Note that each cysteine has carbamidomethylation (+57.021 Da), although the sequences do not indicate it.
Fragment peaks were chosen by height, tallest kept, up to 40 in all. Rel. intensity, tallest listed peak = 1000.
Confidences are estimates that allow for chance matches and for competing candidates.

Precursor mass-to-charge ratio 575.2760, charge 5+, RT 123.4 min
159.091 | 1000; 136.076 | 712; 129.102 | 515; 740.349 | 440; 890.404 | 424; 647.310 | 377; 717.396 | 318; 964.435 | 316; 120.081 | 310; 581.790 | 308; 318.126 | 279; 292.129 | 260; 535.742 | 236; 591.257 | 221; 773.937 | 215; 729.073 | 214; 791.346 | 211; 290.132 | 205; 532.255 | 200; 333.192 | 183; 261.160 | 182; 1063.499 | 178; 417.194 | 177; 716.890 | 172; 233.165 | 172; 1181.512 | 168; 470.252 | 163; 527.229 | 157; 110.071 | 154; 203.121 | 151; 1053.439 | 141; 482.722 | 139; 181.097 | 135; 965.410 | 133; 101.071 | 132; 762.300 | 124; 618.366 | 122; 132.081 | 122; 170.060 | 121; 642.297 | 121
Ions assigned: 333.192 [y2], 470.252 [y3], 642.297 [y5], 964.435 [y8], 482.722 [y8++], 1063.499 [y9], 532.255 [y9++], 581.790 [y10++], 647.310 [y11++], 740.349 [y12++], 292.129 [b2], 1053.439 [b8], 527.229 [b8++], 1181.512 [b9], 591.257 [b9++], 129.102 [y1-H2O], 290.132 [int. WM-CO], 318.126 [int. WM], 417.194 [int. VWM], 101.071 [Q immonium], 110.071 [H immonium], 136.076 [Y immonium], 159.091 [W immonium]
Candidate peptides:
- YQKPEEYDQLVWMVVGHQGDHWK	confident
Calculated monoisotopic mass: 2871.3439 Da
Explained intensity: 66%
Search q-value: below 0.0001
Measured neutral mass: 2871.344 Da

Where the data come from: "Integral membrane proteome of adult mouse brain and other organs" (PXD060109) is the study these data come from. Sample species: Mus musculus. Conditions of this sample: genotype: wild type; material: lung; extract: integral membrane fraction (carbonate-extracted); time: adult. Protease used: trypsin.